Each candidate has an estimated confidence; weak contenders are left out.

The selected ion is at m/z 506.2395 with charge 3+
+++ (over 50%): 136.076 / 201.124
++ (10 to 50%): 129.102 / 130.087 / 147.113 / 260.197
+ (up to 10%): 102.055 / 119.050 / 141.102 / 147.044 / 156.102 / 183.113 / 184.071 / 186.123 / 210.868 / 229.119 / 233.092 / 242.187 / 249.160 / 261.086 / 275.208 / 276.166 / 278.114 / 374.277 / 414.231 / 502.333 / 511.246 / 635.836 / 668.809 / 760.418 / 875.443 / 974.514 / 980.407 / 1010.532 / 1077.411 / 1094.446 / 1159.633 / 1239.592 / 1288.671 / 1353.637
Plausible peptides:
1. YNNDTNRYSEIK (0.90)
PTMs: none
Formula: C64H97N19O24
Cleavages seen: 5 of 11
From protein: Uncharacterized protein YydD (yydD, Q45598)
Protein positions: 243-254
Organism: Bacillus subtilis
Observed mass: 1515.697 Da
Peak labels:
136.076 → immonium Y
129.102 → y1-H2O
147.113 → y1
130.087 → y1-NH3
260.197 → y2
1010.532 → y8
1239.592 → y10
1353.637 → y11
278.114 → b2
261.086 → b2-NH3
102.055 → immonium E
668.809 → y11-NH3(2+)
242.187 → y2-H2O

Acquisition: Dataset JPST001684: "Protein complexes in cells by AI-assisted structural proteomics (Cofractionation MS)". The biological source of the sample is Bacillus subtilis subsp. subtilis str. 168. Sample details: strain: 168. For digestion, trypsin was used. Mass spectrometer used: Q Exactive.